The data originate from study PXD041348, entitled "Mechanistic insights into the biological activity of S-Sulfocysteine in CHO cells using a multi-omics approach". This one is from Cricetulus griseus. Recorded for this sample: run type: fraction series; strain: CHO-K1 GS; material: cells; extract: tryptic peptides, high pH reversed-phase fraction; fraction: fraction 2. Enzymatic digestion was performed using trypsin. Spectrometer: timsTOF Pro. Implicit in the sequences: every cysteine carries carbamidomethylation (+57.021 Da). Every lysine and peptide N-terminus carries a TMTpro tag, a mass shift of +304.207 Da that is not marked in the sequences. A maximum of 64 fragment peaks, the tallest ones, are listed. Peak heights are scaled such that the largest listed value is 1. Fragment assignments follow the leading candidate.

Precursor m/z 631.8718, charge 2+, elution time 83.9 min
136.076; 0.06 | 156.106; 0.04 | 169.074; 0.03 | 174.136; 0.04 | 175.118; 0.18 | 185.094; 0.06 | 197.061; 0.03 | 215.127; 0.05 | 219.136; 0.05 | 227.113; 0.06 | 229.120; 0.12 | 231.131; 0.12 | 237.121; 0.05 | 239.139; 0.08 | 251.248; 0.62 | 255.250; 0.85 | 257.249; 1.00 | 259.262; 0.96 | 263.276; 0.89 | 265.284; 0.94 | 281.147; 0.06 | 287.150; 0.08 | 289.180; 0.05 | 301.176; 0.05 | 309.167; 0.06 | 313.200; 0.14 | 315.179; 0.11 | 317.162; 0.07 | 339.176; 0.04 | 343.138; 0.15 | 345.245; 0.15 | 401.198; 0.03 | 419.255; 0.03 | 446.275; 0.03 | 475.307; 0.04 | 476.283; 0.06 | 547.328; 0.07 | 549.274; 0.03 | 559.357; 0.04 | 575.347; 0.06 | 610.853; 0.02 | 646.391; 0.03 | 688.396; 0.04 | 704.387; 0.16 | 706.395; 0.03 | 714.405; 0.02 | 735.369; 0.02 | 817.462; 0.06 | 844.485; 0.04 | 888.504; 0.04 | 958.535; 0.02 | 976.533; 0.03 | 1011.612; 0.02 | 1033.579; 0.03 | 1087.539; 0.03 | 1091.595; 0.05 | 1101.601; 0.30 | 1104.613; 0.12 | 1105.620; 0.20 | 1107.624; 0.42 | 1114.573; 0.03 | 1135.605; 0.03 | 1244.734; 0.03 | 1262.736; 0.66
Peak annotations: 175.12: y1, 215.13: y4-17^2, 419.26: b1, 446.28: y4, 476.28: b2, 559.36: y5, 575.35: b3, 688.40: y6, 704.39: b4, 817.46: b5, 844.49: y8, 888.50: b6, 958.54: b7-17, 1262.74: precursor
Match: NGVELASLR - good, 90%
Modifications: only the fixed ones | Elemental formula: C48[13C]7H96N14[15N]2O17 | Calculated mass: 1261.7315 Da | Matched intensity: 15% | Cleavages seen: 7 of 8 | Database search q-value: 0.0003 | Precursor neutral mass: 1261.729 Da